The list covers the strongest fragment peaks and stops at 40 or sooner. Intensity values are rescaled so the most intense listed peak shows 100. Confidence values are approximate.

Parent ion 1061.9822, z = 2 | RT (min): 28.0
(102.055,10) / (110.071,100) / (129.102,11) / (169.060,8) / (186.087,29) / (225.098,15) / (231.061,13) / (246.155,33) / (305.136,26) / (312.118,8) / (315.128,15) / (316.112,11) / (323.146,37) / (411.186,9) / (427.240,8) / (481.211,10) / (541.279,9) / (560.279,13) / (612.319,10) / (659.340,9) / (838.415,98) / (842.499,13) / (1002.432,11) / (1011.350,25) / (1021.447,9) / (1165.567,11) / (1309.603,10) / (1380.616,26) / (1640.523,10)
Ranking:
  GQEADLEAGGEEVPEANGSAGK(+8), probability 90%
Molecular formula: C79[13C]6H135N23[15N]2O38; Precursor error: -2.0 ppm; Backbone bonds with an ion: 7 of 21; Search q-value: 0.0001; Measured neutral mass: 2121.950 Da; Residues the ladder does not order: G1-Q2, A4-A8, G9-V13, P14-E15, G18-K22
Annotated peaks: immonium E = 102.055 | b2-NH3 = 169.060 | b2 = 186.087 | b3 = 315.128 | internal EAD = 316.112 | y5 = 427.240 | y6 = 541.279 | y7 = 612.319 | y9 = 838.415 | y14 = 1309.603

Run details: Species: Homo sapiens. Recorded for this sample: strain: HEK293T; material: nuclear extract pull-down; extract: mononucleosome pull-down, in-gel digest; bait: H2AK119ub1 mononucleosome and unmodified H2A mononucleosome mixed. The sample was digested using trypsin. Instrument used: Q Exactive. Fragmentation used: HCD.